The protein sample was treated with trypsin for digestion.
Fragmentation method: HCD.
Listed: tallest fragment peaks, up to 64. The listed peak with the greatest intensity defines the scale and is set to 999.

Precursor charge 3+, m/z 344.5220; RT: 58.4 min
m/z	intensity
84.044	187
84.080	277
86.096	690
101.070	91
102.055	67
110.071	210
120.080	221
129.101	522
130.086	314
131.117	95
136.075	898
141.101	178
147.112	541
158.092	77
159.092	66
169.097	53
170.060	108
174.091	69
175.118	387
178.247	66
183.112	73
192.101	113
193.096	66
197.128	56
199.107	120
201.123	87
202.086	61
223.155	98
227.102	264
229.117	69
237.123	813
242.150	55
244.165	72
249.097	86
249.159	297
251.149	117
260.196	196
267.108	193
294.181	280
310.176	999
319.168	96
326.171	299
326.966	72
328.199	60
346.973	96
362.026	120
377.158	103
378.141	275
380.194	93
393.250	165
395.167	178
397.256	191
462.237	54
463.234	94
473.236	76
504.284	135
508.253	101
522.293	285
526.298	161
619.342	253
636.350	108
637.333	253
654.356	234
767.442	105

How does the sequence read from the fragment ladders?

The precursor at m/z 344.5220, charge 3+, has a neutral mass of 1030.544 Da.

For the y series, read from the C-terminus and start from water plus a proton (19.018):
y1 147.112: +128.094 = K
y2 260.196: +113.084 = L/I
y3 397.256: +137.060 = H
y4 526.298: +129.042 = E
y5 654.356: +128.058 = Q
y6 767.442: +113.086 = L/I
From: last y ion; to: whole peptide (MH+); difference: 264.11 = tentatively T + Y, order unknown

Combined: [264.11]LQEHLK. These steps give only the mass of each gap. Each L may be isoleucine.

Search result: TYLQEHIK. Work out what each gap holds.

264.11 Da is TY, whose residues add up to 264.111.
Total: 1030.545 Da calculated, 1030.544 Da from the precursor.

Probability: 99%
Fragment assignments: {"136.075": "imm Y", "237.123": "a2", "86.096": "imm L/I", "147.112": "y1", "129.101": "y1-H2O", "130.086": "y1-NH3", "84.080": "imm K-NH3", "637.333": "y5-NH3", "654.356": "y5", "110.071": "imm H", "260.196": "y2", "397.256": "y3", "84.044": "imm E-H2O", "395.167": "internal QEH", "526.298": "y4", "636.350": "y5-H2O", "767.442": "y6", "377.158": "internal QEH-H2O", "508.253": "internal LQEH", "319.168": "y5-NH3²⁺", "380.194": "internal EHI", "101.070": "imm Q", "102.055": "imm E"}